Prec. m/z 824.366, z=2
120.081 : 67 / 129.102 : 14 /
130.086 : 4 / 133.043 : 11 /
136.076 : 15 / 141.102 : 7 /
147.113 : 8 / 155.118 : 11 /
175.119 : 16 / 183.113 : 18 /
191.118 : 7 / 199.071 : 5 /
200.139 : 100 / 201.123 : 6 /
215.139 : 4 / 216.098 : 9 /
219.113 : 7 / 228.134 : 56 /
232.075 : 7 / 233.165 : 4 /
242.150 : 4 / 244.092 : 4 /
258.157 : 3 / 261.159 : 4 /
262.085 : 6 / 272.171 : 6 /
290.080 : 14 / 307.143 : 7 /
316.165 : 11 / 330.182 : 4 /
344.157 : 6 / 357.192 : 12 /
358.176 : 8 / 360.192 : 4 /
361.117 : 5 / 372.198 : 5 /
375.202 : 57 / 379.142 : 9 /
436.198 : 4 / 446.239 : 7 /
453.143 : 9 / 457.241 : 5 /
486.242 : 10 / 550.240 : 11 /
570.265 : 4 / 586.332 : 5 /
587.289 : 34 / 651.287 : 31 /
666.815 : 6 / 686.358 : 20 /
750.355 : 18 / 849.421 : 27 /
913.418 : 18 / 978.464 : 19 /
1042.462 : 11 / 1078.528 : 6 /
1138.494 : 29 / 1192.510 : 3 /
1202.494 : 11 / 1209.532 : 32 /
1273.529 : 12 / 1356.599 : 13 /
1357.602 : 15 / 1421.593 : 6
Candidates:
1) NLFAC(cam)EYVTNNM(ox)R, 0.99
Modified residues: carbamidomethylation on C5 and oxidation on M12
Chemical formula: C69H106N20O23S2
Explained intensity: 85%
Backbone bonds with an ion: 10 of 12
Observed mass: 1646.717 Da
Order taken from the database: N1-L2, N11-M12
Explained peaks:
120.081 : 67 <imm F> / 129.102 : 14 <?> /
130.086 : 4 <?> / 133.043 : 11 <imm C(cam)> /
136.076 : 15 <imm Y> / 141.102 : 7 <?> /
147.113 : 8 <?> / 155.118 : 11 <?> /
175.119 : 16 <y1> / 183.113 : 18 <internal VT-H2O> /
191.118 : 7 <internal FA-CO> / 199.071 : 5 <?> /
200.139 : 100 <a2> / 201.123 : 6 <internal VT> /
215.139 : 4 <?> / 216.098 : 9 <internal TN> /
219.113 : 7 <internal FA> / 228.134 : 56 <b2> /
232.075 : 7 <internal AC(cam)> / 233.165 : 4 <internal LF-CO> /
242.150 : 4 <?> / 244.092 : 4 <?> /
258.157 : 3 <y2-CH4SO> / 261.159 : 4 <internal LF> /
262.085 : 6 <internal NM(ox)> / 272.171 : 6 <?> /
290.080 : 14 <internal C(cam)E> / 307.143 : 7 <?> /
316.165 : 11 <?> / 330.182 : 4 <?> /
344.157 : 6 <?> / 357.192 : 12 <b3-H2O> /
358.176 : 8 <b3-NH3> / 360.192 : 4 <?> /
361.117 : 5 <internal AC(cam)E> / 372.198 : 5 <y3-CH4SO> /
375.202 : 57 <b3> / 379.142 : 9 <internal FAC(cam)> /
436.198 : 4 <y3> / 446.239 : 7 <b4> /
453.143 : 9 <internal C(cam)EY> / 457.241 : 5 <?> /
486.242 : 10 <y4-CH4SO> / 550.240 : 11 <y4> /
570.265 : 4 <?> / 586.332 : 5 <?> /
587.289 : 34 <y5-CH4SO> / 651.287 : 31 <y5> /
666.815 : 6 <?> / 686.358 : 20 <y6-CH4SO> /
750.355 : 18 <y6> / 849.421 : 27 <y7-CH4SO> /
913.418 : 18 <y7> / 978.464 : 19 <y8-CH4SO> /
1042.462 : 11 <y8> / 1078.528 : 6 <?> /
1138.494 : 29 <y9-CH4SO> / 1192.510 : 3 <?> /
1202.494 : 11 <y9> / 1209.532 : 32 <y10-CH4SO> /
1273.529 : 12 <y10> / 1356.599 : 13 <y11-CH4SO> /
1357.602 : 15 <y11-CH4SO isotope> / 1421.593 : 6 <?>

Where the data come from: Protease for the digest: trypsin. For these measurements the instrument was Q Exactive and fragmentation was done by HCD.